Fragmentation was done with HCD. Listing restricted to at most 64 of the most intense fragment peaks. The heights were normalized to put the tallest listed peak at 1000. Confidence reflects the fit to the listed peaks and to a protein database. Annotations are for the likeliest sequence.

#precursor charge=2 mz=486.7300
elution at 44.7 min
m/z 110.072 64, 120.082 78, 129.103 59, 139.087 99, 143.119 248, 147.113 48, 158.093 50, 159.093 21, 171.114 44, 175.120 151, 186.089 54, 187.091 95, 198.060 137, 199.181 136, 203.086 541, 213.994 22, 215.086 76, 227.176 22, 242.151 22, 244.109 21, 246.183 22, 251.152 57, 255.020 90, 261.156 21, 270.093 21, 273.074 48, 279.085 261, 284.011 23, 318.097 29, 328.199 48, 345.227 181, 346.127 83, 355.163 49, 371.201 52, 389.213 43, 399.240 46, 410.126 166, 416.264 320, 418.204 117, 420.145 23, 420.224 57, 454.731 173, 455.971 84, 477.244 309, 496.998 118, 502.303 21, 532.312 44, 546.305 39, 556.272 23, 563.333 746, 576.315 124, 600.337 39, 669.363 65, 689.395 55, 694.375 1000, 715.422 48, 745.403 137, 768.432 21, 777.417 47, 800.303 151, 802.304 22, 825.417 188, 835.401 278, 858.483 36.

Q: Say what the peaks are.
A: 175.120 (y(1) +R), 345.227 (y(3) +GL), 416.264 (y(4) +A), 563.333 (y(5) +F), 694.375 (y(6) +M), 825.417 (y(7) +M), 279.085 (b(2) +M[Oxidation]M), 410.126 (b(3) +M), 158.093 (y(1)-NH3), 328.199 (y(3)-NH3), 399.240 (y(4)-NH3), 546.305 (y(5)-NH3), 215.086 (b(2)-CH4SO), 346.127 (b(3)-CH4SO), 454.731 (prec-CH4SO²⁺), 143.119 (GL-CO internal), 171.114 (GL internal), 242.151 (AGL internal), 120.082 (imm. F)

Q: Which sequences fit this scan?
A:
1. M[Oxidation]MMFAGLR (confidence 0.95)